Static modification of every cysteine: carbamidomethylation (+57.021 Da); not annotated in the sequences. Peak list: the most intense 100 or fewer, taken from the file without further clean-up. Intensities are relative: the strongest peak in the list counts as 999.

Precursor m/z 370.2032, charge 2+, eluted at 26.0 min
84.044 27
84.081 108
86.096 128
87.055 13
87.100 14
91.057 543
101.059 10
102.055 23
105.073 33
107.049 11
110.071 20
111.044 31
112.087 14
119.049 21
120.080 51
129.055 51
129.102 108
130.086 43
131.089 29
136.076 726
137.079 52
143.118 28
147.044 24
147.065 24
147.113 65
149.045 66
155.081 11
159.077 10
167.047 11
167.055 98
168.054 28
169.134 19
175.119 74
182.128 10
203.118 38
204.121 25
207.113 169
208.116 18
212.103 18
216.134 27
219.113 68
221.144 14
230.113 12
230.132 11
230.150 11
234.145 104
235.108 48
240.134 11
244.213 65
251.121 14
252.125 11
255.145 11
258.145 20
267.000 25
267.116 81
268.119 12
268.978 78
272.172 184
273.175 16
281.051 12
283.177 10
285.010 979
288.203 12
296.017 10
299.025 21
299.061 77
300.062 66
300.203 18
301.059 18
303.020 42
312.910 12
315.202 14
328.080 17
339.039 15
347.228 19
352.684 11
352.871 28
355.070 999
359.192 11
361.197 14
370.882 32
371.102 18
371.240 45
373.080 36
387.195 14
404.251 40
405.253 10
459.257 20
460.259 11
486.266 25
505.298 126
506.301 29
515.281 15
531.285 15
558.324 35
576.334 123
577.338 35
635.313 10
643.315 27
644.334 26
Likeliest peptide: YATGLSK
Probability correct: 99%
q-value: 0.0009 | Taxon: Entamoeba histolytica | Precursor neutral mass: 738.392 Da
Fragment annotation: 136.076 = Imm-Y, 207.113 = a2, 86.096 = Imm-L/I, 505.298 = y5, 576.334 = y6, 84.081 = Imm-K-17, 129.102 = y1-18, 234.145 = y2, 147.113 = y1, 137.079 = Imm-Y 13C, 235.108 = b2, 130.086 = y1-17, 404.251 = y4, 577.338 = y6 13C, 558.324 = y6-18, 506.301 = y5 13C, 216.134 = y2-18, 258.145 = internal GLS, 347.228 = y3, 212.103 = internal ATG-18, 208.116 = a2 13C, 361.197 = parent-18^2+, 87.100 = Imm-L/I 13C, 230.113 = internal ATG, 240.134 = internal GLS-18, 359.192 = internal TGLS, 405.253 = y4 13C

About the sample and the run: Sample origin: Entamoeba histolytica HM-1:IMSS. Protease for the digest: trypsin. Mass spectrometer: Orbitrap Fusion Lumos.